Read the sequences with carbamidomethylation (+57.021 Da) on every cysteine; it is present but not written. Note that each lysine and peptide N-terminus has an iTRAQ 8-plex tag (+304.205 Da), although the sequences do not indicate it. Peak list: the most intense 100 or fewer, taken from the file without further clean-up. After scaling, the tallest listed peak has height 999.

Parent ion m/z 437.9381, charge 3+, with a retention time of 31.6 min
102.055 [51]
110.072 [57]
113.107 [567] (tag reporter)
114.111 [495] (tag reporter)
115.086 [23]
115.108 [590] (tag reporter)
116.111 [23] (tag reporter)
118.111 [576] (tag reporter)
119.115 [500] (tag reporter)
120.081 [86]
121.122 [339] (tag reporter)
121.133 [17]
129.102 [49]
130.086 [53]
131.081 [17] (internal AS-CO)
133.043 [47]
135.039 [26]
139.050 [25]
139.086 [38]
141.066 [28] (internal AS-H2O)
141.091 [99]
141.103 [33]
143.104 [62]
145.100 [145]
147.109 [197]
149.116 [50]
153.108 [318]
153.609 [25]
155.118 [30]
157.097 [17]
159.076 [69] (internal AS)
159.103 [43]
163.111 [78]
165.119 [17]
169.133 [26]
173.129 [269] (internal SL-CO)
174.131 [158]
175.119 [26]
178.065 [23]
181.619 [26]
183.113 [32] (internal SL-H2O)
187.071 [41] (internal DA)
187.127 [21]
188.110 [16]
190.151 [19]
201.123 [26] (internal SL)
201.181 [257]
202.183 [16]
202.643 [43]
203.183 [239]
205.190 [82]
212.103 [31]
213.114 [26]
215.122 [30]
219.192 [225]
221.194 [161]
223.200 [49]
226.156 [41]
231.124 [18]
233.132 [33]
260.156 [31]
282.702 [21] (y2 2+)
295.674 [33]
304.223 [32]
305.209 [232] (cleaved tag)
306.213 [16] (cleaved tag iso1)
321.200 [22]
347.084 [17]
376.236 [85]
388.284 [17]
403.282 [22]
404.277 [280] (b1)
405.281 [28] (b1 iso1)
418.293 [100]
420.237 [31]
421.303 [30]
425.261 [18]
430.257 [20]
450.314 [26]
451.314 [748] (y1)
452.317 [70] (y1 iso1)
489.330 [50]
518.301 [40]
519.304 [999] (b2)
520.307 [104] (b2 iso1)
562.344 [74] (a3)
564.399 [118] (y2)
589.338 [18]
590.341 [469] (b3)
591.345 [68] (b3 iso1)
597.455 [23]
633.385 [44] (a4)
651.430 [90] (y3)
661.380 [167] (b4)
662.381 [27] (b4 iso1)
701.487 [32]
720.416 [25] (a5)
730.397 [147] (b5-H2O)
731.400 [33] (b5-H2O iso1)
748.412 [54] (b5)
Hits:
1. VDAASLK: 0.99
Mass error: -7.2 ppm; Backbone bonds with an ion: 6 of 6; Precursor neutral mass: 1310.792 Da; Stretches of unproven order: none

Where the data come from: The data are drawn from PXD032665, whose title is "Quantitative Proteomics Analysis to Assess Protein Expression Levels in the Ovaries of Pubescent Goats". Organism of origin: Capra hircus. The sample: strain: Anhui white goat; material: ovary; itraq mix: prepubertal and pubertal ovaries. The sample was digested using trypsin. The instrument used was Q Exactive HF.